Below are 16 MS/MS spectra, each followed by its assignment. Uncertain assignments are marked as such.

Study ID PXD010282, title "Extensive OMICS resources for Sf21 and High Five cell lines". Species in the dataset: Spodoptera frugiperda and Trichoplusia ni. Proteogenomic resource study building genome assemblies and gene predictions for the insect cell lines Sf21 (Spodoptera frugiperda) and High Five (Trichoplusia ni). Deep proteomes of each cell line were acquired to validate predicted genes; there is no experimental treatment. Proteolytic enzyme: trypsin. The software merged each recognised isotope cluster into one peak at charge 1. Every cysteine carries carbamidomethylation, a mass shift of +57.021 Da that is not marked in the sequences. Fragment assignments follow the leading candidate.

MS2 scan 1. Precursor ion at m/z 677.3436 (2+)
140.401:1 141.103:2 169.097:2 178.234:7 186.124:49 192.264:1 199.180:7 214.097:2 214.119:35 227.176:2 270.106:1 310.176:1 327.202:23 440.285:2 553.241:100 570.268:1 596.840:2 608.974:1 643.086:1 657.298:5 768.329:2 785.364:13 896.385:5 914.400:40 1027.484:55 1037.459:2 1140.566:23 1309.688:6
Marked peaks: -
Best match: unknown

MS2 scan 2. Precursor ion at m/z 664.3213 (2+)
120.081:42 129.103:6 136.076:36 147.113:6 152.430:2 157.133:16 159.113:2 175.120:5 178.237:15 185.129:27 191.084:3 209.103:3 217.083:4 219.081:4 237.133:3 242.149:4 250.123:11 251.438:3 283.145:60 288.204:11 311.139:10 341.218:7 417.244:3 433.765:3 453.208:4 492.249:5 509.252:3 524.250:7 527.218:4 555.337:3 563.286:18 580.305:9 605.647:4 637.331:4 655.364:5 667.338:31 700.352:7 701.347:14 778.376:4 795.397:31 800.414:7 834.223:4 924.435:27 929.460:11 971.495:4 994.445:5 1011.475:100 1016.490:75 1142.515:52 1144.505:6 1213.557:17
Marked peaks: 175.120 y1 +R, 288.204 y2 +L, 417.244 y3 +E, 580.305 y4 +Y, 667.338 y5 +S, 795.397 y6 +Q, 924.435 y7 +E, 1011.475 y8 +S, 1142.515 y9 +M, 1213.557 y10 +A, 185.129 b2 +LA, 563.286 y4-NH3, 778.376 y6-NH3, 994.445 y8-NH3, 157.133 a2, 191.084 internal MS-CO, 217.083 internal SE, 219.081 internal MS, 136.076 immonium Y
Best match: LAMSEQSYELR selected as M+1 - 0.99

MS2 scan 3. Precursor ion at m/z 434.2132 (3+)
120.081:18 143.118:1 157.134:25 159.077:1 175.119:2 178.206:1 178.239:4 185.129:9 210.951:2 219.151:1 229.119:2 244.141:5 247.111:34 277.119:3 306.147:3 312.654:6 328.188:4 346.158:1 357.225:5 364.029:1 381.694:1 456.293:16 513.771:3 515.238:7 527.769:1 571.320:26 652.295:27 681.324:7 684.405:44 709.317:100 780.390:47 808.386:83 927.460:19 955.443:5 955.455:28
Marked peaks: 247.111 y2 +PM, 515.238 b4, 652.295 b5 +H, 709.317 b6 +G, 808.386 b7 +V, 955.455 b8 +F, 527.769 b9(2+) +V, 346.158 b6-H2O(2+), 681.324 a6, 780.390 a7, 927.460 a8, 120.081 immonium F
Best match: RGWDHGVFVPM - 0.99
Termini: one end was not made by the enzyme

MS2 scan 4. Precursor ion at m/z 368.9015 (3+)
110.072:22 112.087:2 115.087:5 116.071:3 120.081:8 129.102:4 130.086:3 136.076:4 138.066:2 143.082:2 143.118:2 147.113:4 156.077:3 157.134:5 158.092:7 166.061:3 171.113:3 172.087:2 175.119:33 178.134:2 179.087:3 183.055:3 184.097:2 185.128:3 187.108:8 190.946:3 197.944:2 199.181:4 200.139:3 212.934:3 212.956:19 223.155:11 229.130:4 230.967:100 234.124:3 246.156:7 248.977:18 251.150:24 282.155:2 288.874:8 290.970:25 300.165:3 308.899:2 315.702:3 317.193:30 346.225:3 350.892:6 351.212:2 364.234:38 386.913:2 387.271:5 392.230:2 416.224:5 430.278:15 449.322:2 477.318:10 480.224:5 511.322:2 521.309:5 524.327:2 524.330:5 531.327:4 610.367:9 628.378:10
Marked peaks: 175.119 y1 +R, 246.156 y2 +A, 317.193 y3 +A, 430.278 y4 +L, 531.327 y5 +T, 628.378 y6 +P, 364.234 b3 +ILH, 477.318 b4 +I, 158.092 y1-NH3, 229.130 y2-NH3, 300.165 y3-NH3, 610.367 y6-H2O, 346.225 b3-H2O, 199.181 a2, 449.322 a4, 110.072 immonium H, 112.087 immonium R-NH3
Best match: ILHIPTLAAR - 0.95
Termini: one end was not made by the enzyme

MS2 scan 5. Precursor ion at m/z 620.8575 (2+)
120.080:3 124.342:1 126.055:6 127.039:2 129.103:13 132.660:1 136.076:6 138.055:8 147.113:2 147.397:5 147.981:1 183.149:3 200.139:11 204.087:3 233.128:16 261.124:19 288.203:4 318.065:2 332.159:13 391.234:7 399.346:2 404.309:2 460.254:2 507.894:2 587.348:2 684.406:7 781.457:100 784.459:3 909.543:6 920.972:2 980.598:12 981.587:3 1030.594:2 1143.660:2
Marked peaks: 288.203 y2 +LR, 587.348 y5 +LGE, 684.406 y6 +P, 781.457 y7 +P, 391.234 y7(2+), 909.543 y8 +K, 980.598 y9 +A, 1143.660 y10 +Y, 261.124 b2 +PY, 332.159 b3 +A, 460.254 b4 +K, 233.128 a2, 200.139 internal AK, 136.076 immonium Y
Best match: PYAKPPLGELR - 0.70 / PYAKPPIGELR - 0.30

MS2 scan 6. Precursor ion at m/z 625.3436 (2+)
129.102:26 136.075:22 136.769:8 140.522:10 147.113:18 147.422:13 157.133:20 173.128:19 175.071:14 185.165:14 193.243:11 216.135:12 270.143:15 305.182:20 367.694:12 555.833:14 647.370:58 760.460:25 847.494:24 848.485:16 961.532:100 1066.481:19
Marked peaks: 147.113 y1 +K, 305.182 y3 +AS, 647.370 y6 +TQI, 760.460 y7 +L, 847.494 y8 +S, 961.532 y9 +N, 175.071 b2 +SS, 129.102 y1-H2O, 216.135 y2-H2O, 270.143 b3-H2O
Best match: SSINSLTQIASK selected as M+1 - 0.99

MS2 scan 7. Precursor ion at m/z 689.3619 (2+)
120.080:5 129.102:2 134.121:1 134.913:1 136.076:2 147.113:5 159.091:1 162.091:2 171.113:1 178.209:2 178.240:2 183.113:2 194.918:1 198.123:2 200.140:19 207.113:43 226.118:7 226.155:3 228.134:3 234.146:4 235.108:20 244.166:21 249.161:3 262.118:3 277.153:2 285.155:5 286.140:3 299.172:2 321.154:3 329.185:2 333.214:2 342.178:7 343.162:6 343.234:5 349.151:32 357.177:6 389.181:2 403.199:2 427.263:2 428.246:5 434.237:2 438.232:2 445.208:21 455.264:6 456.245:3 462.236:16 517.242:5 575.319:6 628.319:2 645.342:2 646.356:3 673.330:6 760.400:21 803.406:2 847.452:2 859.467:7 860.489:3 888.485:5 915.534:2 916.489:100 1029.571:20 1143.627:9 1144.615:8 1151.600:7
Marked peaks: 147.113 y1 +K, 244.166 y2 +P, 575.319 y4 +LW(+31.99), 646.356 y5 +A, 760.400 y6 +N, 859.467 y7 +V, 1029.571 y9 +IG, 1143.627 y10 +N, 235.108 b2 +SF, 349.151 b3 +N, 462.236 b4 +I, 803.406 b8, 916.489 b9 +L, 129.102 y1-H2O, 226.155 y2-H2O, 445.208 b4-NH3, 207.113 a2, 321.154 a3, 434.237 a4, 171.113 internal IG, 200.140 internal NI-CO, 228.134 internal NI, 262.118 internal FN, 285.155 internal NIG, 299.172 internal NAL, 342.178 internal GVNA, 403.199 internal ALW(+31.99), 517.242 internal NALW(+31.99), 120.080 immonium F, 159.091 immonium W
Best match: SFNIGVNALW(+31.99)PK - 0.90

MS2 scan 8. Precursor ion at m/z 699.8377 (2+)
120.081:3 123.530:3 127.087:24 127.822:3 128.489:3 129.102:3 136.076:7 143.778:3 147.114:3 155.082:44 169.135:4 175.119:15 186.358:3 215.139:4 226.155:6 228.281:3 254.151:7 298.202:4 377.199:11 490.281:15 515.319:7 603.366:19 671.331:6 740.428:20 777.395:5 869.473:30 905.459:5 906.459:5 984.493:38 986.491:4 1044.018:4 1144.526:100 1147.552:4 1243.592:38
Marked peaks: 175.119 y1 +R, 377.199 y3 +AM, 490.281 y4 +L, 603.366 y5 +L, 740.428 y6 +H, 869.473 y7 +E, 984.493 y8 +D, 1144.526 y9 +C, 1243.592 y10 +V, 155.082 b2 +GP, 254.151 b3 +V, 127.087 a2, 226.155 a3
Best match: GPVCDEHLLAMR selected as M+1 - 0.99

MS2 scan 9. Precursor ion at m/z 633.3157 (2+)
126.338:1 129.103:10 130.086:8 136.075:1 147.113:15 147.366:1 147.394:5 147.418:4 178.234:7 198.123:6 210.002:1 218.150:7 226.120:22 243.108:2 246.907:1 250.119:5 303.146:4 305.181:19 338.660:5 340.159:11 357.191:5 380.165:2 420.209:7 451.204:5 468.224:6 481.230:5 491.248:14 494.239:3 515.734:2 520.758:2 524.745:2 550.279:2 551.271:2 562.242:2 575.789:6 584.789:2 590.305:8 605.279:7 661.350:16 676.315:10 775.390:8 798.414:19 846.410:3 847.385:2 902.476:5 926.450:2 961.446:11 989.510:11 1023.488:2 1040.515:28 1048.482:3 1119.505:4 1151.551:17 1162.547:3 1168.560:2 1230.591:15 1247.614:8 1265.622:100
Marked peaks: 147.113 y1 +K, 218.150 y2 +A, 305.181 y3 +S, 420.209 y4 +D, 491.248 y5 +A, 590.305 y6 +V, 661.350 y7 +A, 798.414 y8 +H, 1040.515 y10 +NQ, 520.758 y10(2+), 1168.560 y11 +Q, 584.789 y11(2+), 226.120 b2 +PQ, 340.159 b3 +N, 468.224 b4 +Q, 605.279 b5 +H, 676.315 b6 +A, 338.660 b6(2+), 775.390 b7 +V, 846.410 b8 +A, 961.446 b9 +D, 481.230 b9(2+), 1048.482 b10 +S, 524.745 b10(2+), 1119.505 b11 +A, 129.103 y1-H2O, 130.086 y1-NH3, 1023.488 y10-NH3, 1151.551 y11-NH3, 575.789 y11-H2O(2+), 515.734 b10-H2O(2+), 198.123 a2, 1265.622 p, 243.108 internal QN, 380.165 internal NQH, 451.204 internal NQHA
Best match: PQNQHAVADSAK - 0.99
Termini: one end was not made by the enzyme

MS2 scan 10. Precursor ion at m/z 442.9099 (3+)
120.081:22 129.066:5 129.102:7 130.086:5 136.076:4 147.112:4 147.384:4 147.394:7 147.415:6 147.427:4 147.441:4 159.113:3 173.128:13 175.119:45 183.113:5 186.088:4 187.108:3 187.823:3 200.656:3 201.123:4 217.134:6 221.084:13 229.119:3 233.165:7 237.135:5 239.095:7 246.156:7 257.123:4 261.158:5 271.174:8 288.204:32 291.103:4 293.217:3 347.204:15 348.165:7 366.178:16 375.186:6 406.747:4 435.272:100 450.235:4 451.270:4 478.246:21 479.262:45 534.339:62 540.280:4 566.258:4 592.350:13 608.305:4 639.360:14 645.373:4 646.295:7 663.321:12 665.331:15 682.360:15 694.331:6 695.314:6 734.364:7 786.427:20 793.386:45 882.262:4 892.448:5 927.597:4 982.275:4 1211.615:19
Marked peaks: 175.119 y1 +R, 246.156 y2 +A, 347.204 y3 +T, 478.246 y4 +M, 663.321 y6 +GQ, 734.364 y7 +A, 237.135 b2 +HV, 366.178 b3 +E, 479.262 b4 +L, 592.350 b5 +L, 646.295 y6-NH3, 348.165 b3-H2O, 645.373 b6-H2O, 451.270 a4, 257.123 internal AGQ
Best match: HVELLAGQMTAR selected as M+1 - 0.90

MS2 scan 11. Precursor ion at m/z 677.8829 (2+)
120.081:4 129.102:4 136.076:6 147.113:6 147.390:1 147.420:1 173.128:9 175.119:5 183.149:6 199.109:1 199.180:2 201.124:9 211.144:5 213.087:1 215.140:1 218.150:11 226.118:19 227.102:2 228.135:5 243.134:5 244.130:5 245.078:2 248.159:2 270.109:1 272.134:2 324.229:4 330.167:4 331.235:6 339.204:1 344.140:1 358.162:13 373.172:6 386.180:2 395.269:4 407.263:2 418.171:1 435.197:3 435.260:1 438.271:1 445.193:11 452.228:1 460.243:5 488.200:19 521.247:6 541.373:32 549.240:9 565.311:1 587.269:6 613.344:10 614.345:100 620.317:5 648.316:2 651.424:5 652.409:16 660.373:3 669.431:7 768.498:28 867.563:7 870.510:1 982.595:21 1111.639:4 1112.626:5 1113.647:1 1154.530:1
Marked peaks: 147.113 y1 +K, 218.150 y2 +A, 331.235 y3 +I, 541.373 y5 +PI, 669.431 y6 +Q, 768.498 y7 +V, 867.563 y8 +V, 982.595 y9 +D, 1111.639 y10 +E, 244.130 b2 +(+43.01)-SL, 373.172 b3 +E, 488.200 b4 +D, 587.269 b5 +V, 129.102 y1-H2O, 201.124 y2-NH3, 652.409 y6-NH3, 226.118 b2-H2O, 183.149 internal PI-CO, 211.144 internal PI, 215.140 internal LE-CO, 228.135 internal VQ, 243.134 internal LE, 245.078 internal ED, 324.229 internal PII, 339.204 internal QPI, 358.162 internal LED, 395.269 internal PIIA, 438.271 internal VQPI
Best match: (+43.01)-SLEDVVQPIIAK - 0.90

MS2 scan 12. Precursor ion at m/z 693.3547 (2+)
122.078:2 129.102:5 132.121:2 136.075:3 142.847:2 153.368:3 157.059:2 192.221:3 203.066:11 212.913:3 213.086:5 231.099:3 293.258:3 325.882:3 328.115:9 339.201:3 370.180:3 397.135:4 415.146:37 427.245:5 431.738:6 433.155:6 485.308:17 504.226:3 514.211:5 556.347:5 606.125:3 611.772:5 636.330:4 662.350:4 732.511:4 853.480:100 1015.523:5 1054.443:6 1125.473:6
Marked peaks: 485.308 y5, 556.347 y6 +A, 853.480 y9 +PEA, 427.245 y9(2+), 203.066 b2 +SD, 433.155 b4 +ET, 129.102 y1-H2O, 415.146 b4-H2O, 514.211 b5-H2O, 213.086 internal ET-H2O, 231.099 internal ET, 339.201 internal AAPV
Best match: SDETVPEAAPVAAK selected as M+1 - 0.85

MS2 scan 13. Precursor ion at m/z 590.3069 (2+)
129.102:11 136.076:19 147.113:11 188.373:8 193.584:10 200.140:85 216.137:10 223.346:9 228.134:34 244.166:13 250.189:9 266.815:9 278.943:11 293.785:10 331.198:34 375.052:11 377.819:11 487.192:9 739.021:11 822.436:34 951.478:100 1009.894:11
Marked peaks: 147.113 y1 +K, 244.166 y2 +P, 331.198 y3 +S, 822.436 y8, 951.478 y9 +E, 228.134 b2 +NI, 129.102 y1-H2O, 200.140 a2
Best match: NIESASFVSPK selected as M+1 - 0.99

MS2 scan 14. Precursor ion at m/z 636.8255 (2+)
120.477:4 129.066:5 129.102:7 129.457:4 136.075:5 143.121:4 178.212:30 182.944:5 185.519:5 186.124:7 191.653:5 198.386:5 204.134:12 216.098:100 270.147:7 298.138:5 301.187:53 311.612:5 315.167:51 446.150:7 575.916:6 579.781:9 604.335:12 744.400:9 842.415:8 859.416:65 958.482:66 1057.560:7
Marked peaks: 204.134 y2 +GK, 301.187 y3 +P, 859.416 y8, 958.482 y9 +V, 1057.560 y10 +V, 216.098 b2 +TN, 315.167 b3 +V, 129.102 y1-H2O, 186.124 y2-H2O, 298.138 b3-NH3, 446.150 internal N(+0.98)SQD
Best match: TNVVN(+0.98)SQDLPGK - 0.90

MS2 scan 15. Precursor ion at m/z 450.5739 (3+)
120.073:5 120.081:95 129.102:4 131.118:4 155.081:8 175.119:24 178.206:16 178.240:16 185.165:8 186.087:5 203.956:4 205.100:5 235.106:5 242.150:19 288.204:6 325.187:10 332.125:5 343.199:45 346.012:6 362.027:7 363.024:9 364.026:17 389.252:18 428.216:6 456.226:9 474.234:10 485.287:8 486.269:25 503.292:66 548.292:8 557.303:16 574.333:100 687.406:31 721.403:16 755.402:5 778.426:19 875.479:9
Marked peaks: 175.119 y1 +R, 288.204 y2 +L, 389.252 y3 +T, 503.292 y4 +N, 574.333 y5 +A, 721.403 y6 +F, 778.426 y7 +G, 875.479 y8 +P, 242.150 b2 +IQ, 343.199 b3 +T, 485.287 y4-H2O, 486.269 y4-NH3, 557.303 y5-NH3, 325.187 b3-H2O, 456.226 b4-H2O, 155.081 internal PG, 186.087 internal AN, 205.100 internal GF, 120.081 immonium F
Best match: IQTMPGFANTLR selected as M+1 - 0.99

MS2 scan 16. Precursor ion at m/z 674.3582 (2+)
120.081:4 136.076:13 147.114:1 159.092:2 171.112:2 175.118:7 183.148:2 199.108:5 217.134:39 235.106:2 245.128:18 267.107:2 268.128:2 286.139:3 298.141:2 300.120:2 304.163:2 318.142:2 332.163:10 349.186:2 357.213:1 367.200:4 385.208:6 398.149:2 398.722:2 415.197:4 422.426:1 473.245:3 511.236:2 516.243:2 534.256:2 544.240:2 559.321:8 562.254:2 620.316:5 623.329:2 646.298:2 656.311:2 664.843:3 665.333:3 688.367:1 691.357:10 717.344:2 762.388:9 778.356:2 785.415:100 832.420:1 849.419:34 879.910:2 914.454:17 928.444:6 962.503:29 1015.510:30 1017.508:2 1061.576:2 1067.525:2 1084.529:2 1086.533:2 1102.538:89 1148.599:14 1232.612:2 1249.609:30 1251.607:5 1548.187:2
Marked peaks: 175.118 y1 +R, 473.245 y5, 620.316 y6 +F, 691.357 y7 +A, 762.388 y8 +A, 849.419 y9 +S, 962.503 y10 +L, 1061.576 y11 +V, 1148.599 y12 +S, 623.329 y13(2+) +P, 199.108 b2 +TP, 286.139 b3 +S, 385.208 b4 +V, 268.128 b3-H2O, 367.200 b4-H2O, 171.112 a2, 357.213 a4, 664.843 p-H2O(2+), 120.081 immonium F
Best match: TPSVLSAAFGGSPR selected as M+1 - 0.99